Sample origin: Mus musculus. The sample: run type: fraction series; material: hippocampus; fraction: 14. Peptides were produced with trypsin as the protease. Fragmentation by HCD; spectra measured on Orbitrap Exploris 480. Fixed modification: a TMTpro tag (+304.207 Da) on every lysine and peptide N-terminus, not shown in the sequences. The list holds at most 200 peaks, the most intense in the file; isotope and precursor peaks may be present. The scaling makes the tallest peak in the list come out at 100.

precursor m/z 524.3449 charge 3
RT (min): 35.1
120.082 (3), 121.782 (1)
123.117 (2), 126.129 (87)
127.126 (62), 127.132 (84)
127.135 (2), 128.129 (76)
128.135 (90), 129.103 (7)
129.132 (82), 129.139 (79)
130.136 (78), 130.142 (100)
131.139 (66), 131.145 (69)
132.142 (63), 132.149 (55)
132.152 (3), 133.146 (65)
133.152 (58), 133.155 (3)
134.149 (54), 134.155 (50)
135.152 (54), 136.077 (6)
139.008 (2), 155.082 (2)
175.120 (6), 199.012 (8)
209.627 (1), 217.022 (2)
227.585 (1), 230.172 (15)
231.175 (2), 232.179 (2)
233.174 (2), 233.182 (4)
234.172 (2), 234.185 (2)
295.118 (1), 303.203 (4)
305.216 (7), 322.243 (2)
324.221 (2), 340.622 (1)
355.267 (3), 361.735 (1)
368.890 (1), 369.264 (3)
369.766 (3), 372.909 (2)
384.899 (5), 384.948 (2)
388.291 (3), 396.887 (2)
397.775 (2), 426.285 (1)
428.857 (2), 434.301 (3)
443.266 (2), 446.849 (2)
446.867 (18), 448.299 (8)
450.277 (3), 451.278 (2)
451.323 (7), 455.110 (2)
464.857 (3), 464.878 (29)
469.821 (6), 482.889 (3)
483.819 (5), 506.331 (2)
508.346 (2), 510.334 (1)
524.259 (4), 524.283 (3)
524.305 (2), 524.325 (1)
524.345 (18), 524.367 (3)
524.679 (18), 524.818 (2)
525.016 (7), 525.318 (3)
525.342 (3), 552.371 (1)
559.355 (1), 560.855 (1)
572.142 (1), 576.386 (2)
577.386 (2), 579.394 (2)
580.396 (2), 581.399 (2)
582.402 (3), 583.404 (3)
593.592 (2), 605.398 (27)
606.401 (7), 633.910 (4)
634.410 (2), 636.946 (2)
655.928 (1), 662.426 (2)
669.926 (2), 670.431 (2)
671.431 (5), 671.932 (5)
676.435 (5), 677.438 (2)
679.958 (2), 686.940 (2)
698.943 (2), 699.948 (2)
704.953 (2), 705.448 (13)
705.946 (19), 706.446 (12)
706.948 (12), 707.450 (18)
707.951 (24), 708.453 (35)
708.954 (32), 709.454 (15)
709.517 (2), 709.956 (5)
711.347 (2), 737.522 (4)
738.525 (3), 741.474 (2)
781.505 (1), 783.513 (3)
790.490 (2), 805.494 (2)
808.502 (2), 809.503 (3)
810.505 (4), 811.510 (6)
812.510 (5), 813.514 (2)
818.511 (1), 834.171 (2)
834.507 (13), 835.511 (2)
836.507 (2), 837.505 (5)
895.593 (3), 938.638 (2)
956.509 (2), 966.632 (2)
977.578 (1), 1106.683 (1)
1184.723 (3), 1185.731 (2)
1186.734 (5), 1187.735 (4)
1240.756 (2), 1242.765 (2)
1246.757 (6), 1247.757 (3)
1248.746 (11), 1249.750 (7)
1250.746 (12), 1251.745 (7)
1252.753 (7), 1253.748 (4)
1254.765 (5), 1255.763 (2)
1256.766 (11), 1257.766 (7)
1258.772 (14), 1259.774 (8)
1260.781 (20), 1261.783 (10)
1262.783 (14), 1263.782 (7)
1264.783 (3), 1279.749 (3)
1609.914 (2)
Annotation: y1 at 451.323 | y2 at 508.346 | y3 at 605.398 | y3++ at 303.203 | y4 at 676.435 | y6 at 834.507 | b1 at 737.522 | b1++ at 369.264 | b2++ at 397.775 | b3 at 895.593 | b3++ at 448.299 | b4 at 966.632 | b4++ at 483.819 | b6++ at 560.855 | y1-NH3 at 434.301 | a4 at 938.638 | parent+++ at 524.345 | whole tag at 305.216 | reporter at 126.129 | reporter at 127.126 | reporter at 127.132 | reporter at 127.135 | reporter at 128.129 | reporter at 128.135 | reporter at 129.132 | reporter at 129.139 | reporter at 130.136 | reporter at 130.142 | reporter at 131.139 | reporter at 131.145 | reporter at 132.142 | reporter at 132.149 | reporter at 132.152 | reporter at 133.146 | reporter at 133.152 | reporter at 133.155 | reporter at 134.149 | reporter at 134.155 | reporter at 135.152 | b1++ isotope at 369.766 | parent+++ isotope at 524.679 | parent+++ 2nd isotope at 525.016 | y3 isotope at 606.401 | y4 isotope at 677.438 | b1 isotope at 738.525 | y6 isotope at 835.511 | y6 2nd isotope at 836.507
Assignment: KGTAPGK
Confidence: confident
Mods: only the fixed ones
Elemental formula: C52[13C]21H126N12[15N]6O18
Monoisotopic mass: 1570.0024 Da
Precursor error: +6.6 ppm
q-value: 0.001
From protein: Junctional adhesion molecule A (F11r, O88792)
Position in protein: 271-277
Protein's organism: Mus musculus
Measured neutral mass: 1570.013 Da
Residues whose order the peaks leave open: none